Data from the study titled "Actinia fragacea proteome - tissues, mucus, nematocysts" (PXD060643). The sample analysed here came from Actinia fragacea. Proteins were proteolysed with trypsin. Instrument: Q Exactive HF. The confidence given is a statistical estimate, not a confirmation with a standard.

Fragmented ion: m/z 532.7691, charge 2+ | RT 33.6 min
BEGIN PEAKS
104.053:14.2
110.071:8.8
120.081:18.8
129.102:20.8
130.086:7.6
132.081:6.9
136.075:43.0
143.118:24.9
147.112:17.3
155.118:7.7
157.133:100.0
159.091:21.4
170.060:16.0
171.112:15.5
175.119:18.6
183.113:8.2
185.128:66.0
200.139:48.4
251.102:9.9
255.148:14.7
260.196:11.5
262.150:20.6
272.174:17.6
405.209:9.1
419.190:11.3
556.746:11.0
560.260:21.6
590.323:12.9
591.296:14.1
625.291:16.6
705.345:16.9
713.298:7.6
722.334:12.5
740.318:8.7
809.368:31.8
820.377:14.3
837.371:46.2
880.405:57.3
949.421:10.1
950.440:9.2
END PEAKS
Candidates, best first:
1. ALASMSDEIK (99%)
Mods: none
Intensity explained: 42%
Observed mass: 1063.524 Da
Residues the ladder does not order: A1-L2, S6-E8
Fragment assignments:
m/z 147.112: y1
m/z 260.196: y2
m/z 591.296: y5
m/z 722.334: y6
m/z 809.368: y7
m/z 880.405: y8
m/z 185.128: b2
m/z 129.102: y1-H2O
m/z 130.086: y1-NH3
m/z 157.133: a2
m/z 104.053: imm(M)